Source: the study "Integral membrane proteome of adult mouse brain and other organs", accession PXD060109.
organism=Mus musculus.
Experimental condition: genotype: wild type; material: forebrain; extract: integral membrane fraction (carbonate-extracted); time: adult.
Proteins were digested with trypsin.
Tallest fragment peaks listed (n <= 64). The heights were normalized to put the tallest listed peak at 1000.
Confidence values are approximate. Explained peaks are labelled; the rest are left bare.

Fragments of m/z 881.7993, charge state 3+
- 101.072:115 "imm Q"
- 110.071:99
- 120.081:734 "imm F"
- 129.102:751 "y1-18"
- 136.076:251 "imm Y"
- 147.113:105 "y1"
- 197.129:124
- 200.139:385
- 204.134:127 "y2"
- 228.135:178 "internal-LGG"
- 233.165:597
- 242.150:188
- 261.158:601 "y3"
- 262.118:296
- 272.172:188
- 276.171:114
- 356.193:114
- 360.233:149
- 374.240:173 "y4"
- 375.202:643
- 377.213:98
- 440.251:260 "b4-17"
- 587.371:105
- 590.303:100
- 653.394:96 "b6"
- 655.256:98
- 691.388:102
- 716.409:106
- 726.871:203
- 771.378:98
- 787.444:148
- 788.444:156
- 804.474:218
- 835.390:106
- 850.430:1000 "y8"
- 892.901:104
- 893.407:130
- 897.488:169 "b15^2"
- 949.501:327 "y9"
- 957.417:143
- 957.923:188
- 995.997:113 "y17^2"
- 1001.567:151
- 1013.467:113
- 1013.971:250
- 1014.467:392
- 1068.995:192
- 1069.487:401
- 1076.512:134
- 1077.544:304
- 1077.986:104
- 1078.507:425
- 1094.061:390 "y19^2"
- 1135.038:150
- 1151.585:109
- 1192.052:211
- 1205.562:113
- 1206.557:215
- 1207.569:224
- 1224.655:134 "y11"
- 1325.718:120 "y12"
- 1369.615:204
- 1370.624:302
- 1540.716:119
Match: KTLNPVFNEQFTFKVPYSELGGK
Certainty: confident
Mods: none | Calculated monoisotopic mass: 2642.3744 Da | Explained intensity: 38% | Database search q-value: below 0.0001 | Species: Mus musculus | Measured neutral mass: 2642.376 Da | Order not shown by the fragments: K1-N4, P5-V6, F7-F11, F13-K14, P16-E19
Likely co-fragmented peptide: IFNIQLEDEGLYEC(+57.02)EAENIRGK, 3+, precursor 880.76. Ions: y3 360.233 | b3 375.202 | y6 716.409 | y7 787.444 | y9 1076.512 | y10 1205.562